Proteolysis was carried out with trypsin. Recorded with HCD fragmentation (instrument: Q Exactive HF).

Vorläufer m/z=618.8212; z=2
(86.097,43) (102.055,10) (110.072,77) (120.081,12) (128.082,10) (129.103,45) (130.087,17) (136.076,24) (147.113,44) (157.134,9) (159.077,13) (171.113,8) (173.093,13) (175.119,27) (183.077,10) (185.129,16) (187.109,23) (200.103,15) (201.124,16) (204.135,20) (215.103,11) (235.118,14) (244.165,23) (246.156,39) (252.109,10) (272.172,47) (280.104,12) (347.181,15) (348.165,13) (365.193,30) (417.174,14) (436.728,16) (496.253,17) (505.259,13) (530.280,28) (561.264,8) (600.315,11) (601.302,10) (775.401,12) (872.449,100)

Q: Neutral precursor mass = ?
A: Evaluating 2 × (m/z − 1.00728) gives 1235.628 Da.

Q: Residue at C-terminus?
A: Arginine, symbol R.

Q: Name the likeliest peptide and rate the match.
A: LNHPTLGEEAR (very strong)

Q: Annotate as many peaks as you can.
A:
y1 175.119
y2 246.156
y5 561.264
y7 775.401
y8 872.449
y8^2 436.728
y9^2 505.259
b3 365.193
b9^2 496.253
b3-H2O 347.181
b3-NH3 348.165
int(LG) 171.113
int(HP) 235.118
int(NH) 252.109
imm. L/I 86.097
imm. E 102.055
imm. H 110.072

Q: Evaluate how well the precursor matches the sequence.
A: Expected m/z 618.8202; deviation +1.6 ppm.